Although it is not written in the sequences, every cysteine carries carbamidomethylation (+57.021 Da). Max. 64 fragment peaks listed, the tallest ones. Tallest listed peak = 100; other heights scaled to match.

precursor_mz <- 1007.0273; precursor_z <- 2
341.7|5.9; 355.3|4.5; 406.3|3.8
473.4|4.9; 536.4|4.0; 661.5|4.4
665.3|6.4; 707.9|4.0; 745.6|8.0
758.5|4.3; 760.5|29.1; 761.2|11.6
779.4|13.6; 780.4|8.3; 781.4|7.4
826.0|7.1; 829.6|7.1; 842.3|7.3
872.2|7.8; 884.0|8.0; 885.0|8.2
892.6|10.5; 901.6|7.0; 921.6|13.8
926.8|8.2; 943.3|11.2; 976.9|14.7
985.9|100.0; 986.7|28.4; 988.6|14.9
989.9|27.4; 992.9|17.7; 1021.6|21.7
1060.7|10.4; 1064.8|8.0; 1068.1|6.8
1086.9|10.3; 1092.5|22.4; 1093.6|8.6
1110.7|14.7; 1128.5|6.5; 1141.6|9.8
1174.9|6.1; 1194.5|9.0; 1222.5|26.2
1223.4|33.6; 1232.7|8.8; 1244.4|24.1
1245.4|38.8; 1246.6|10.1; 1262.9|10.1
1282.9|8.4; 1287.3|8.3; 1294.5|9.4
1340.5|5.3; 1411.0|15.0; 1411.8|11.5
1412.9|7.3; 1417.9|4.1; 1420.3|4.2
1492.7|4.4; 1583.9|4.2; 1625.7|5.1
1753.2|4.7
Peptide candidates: {"FVADGIFK(carb)AELNEFLTR": "90%"}
Modifications: carbamylation on K8
Matched intensity: 18%
Cleavages seen: 8 of 16
Precursor neutral mass: 2012.040 Da
Order taken from the database: F1-V2, A3-I6, F7-K8, F14-R17
Ions assigned: y4+ (536.4); y5+ (665.3); y6+ (779.4); y6+ isotope (780.4); y15++ (884.0); y7+ (892.6); b8+ (921.6); y8+ (1021.6); y9+ (1092.5); y9+ isotope (1093.6); y11+ (1411.0); y11+ isotope (1411.8)

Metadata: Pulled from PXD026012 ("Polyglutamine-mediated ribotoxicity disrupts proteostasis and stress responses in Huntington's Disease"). The study's record names Homo sapiens and Mus musculus. Sample details: method: CID, ion trap MS/MS peak list (MaxQuant). Proteins were proteolysed with trypsin. Fragment tolerance: 0.5 m/z.